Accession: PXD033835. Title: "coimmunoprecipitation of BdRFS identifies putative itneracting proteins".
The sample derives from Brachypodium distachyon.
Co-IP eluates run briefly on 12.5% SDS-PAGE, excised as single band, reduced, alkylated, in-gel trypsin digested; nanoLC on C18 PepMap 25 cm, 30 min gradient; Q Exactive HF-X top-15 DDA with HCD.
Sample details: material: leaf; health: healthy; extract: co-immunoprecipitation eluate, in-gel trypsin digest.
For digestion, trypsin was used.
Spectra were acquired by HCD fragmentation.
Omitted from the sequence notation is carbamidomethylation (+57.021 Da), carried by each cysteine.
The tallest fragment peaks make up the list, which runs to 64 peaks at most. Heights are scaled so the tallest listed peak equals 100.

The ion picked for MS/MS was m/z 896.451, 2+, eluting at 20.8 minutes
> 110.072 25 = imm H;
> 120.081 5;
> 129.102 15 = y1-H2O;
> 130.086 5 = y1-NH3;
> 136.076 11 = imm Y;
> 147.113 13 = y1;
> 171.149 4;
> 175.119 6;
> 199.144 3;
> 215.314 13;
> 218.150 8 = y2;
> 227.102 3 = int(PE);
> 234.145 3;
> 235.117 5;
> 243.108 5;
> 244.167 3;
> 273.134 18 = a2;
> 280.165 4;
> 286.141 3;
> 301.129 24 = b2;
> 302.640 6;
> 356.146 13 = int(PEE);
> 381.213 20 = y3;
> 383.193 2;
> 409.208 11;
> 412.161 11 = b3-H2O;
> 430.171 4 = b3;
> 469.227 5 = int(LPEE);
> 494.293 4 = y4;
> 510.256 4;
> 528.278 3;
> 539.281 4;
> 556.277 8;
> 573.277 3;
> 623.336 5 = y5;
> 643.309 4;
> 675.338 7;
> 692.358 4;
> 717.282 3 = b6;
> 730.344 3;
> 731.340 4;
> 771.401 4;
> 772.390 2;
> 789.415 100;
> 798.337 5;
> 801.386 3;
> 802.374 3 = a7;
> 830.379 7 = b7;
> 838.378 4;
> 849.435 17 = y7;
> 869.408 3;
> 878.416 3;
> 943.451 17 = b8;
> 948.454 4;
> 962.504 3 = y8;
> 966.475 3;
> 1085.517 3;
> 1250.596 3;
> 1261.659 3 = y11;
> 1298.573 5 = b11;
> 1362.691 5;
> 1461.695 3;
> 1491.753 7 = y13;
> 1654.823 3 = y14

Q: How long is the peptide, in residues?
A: Residue count: 15.

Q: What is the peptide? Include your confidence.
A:
  HYETGELLPEEIYAK (99%)

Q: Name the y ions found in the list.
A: y1, y2, y3, y4, y5, y7, y8, y11, y13 and y14.

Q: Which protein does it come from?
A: oligopeptidase A (LOC100843578, A0A2K2D639), residues 616 to 630.

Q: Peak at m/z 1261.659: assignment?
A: m/z 1261.659 is due to y11, that is, the last 11 residues (GELLPEEIYAK), charge 1+.

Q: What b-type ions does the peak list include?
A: b2, b3, b6, b7, b8 and b11.